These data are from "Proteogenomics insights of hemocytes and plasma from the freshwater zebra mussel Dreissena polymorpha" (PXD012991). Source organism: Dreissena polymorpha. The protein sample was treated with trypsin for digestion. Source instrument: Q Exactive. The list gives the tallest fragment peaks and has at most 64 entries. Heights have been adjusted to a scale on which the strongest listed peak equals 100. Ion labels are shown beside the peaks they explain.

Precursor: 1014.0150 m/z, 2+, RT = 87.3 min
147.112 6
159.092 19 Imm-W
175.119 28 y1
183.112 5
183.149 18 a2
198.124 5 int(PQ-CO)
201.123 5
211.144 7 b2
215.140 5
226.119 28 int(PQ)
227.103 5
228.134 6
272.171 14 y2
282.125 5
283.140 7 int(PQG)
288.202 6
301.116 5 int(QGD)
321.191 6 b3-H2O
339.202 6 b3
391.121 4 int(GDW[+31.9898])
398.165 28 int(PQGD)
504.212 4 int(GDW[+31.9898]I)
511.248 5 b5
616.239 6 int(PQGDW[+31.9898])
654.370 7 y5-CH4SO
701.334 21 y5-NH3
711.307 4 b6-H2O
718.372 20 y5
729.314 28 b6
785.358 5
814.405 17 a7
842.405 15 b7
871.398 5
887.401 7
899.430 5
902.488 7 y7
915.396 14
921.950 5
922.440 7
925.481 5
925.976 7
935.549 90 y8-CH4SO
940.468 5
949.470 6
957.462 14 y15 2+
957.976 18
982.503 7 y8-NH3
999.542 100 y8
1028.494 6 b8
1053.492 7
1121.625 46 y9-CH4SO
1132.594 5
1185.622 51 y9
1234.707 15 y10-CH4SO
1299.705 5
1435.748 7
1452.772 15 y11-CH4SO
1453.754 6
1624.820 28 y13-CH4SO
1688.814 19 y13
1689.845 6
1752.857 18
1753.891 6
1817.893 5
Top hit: IPQGDW[+31.9898]IWPAIWM[+15.9949]LPR (prob. 85%) / something else (prob. 15%)
PTMs: dioxidation on W6 and oxidation on M13
Molecular formula: C97H139N23O23S
Backbone bonds with an ion: 11 of 15
From protein: GH16 domain-containing protein (DPMN_188878, A0A9D4DRI8)
Measured neutral mass: 2026.015 Da